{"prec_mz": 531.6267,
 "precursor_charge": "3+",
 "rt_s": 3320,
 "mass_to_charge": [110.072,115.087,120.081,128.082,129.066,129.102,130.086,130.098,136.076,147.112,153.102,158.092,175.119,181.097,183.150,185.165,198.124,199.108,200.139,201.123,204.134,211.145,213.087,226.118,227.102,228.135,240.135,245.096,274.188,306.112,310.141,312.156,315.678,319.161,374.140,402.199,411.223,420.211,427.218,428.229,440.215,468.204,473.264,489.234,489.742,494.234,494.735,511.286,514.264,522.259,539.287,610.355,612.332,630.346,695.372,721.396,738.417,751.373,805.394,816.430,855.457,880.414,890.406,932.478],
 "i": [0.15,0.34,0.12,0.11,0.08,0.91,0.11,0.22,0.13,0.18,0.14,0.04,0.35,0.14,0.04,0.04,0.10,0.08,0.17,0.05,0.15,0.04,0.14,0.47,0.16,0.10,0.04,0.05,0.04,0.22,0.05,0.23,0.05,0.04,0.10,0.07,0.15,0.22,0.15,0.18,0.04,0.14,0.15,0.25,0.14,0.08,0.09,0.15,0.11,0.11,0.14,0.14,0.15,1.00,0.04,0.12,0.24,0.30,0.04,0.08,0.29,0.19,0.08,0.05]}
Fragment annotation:
* 147.112 = y1 +K
* 204.134 = y2 +G
* 319.161 = y3 +N[Deamidated]
* 420.211 = y4 +T
* 630.346 = y6 +PL
* 315.678 = y6++
* 855.457 = y8 +PQ
* 428.229 = y8++
* 200.139 = b2 +AK
* 511.286 = b5 +PDV
* 610.355 = b6 +V
* 738.417 = b7 +Q
* 695.372 = b13++
* 129.102 = y1-H2O
* 130.086 = y1-NH3
* 402.199 = y4-H2O
* 612.332 = y6-H2O
* 473.264 = b9-H2O++
* 312.156 = internal-PDV
* 411.223 = internal-PDVV
* 427.218 = internal-PLTN[Deamidated]
What it could be:
1) AKPDVVQPQPLTN[Deamidated]GK, almost certain
Calculated monoisotopic mass: 1591.8570 Da
Explained intensity: 47%
Cleavages seen: 9 of 14
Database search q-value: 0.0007
Measured neutral mass: 1591.858 Da
Order taken from the database: A1-K2, P3-V5, P8-Q9, P10-L11

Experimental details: Organism(s): Arabidopsis thaliana. Sample details: material: seedling nuclei; time: 10 days old; genotype: DEK3 T313A-GFP (phospho-null); treatment: GFP immunoprecipitation; extract: anti-GFP pull-down of cross-linked nuclear extract. Proteolytic enzyme: trypsin. Spectra were recorded on Q Exactive using HCD fragmentation.